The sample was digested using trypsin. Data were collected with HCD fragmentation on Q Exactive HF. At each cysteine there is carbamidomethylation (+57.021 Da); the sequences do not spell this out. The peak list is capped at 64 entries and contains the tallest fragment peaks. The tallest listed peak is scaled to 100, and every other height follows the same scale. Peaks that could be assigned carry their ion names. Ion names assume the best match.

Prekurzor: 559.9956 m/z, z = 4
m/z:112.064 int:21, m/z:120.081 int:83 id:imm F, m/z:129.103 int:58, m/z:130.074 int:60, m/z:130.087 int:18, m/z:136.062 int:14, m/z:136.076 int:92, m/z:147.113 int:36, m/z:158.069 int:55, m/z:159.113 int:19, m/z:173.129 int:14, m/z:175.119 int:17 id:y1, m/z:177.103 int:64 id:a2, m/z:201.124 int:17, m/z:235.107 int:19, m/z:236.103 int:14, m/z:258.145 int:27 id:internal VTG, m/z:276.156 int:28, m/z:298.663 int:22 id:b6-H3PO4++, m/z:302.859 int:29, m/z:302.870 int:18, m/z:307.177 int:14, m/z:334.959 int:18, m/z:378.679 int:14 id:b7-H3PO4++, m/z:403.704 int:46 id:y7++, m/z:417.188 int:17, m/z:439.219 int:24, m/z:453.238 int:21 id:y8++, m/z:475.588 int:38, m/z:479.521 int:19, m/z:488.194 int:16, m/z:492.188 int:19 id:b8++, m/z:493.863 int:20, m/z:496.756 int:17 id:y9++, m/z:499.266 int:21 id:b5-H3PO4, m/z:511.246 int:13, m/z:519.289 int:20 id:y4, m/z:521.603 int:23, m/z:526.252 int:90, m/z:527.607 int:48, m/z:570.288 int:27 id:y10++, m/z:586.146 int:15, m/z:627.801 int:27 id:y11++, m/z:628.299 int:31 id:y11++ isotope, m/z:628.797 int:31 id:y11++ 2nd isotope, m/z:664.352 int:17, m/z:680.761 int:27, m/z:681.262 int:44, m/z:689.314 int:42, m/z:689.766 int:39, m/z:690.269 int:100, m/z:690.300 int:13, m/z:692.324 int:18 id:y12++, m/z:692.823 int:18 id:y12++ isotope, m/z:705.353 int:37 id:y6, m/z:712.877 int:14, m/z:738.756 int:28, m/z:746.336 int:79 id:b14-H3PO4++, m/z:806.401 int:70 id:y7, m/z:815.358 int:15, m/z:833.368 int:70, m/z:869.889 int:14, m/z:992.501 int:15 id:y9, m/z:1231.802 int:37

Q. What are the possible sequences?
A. GFKS(ph)PPCEDFSVTGESEKR
Reliability: almost certain

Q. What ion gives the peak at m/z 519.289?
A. At m/z 519.289 the ion is y4, which denotes the last 4 residues (SEKR), charge 1+.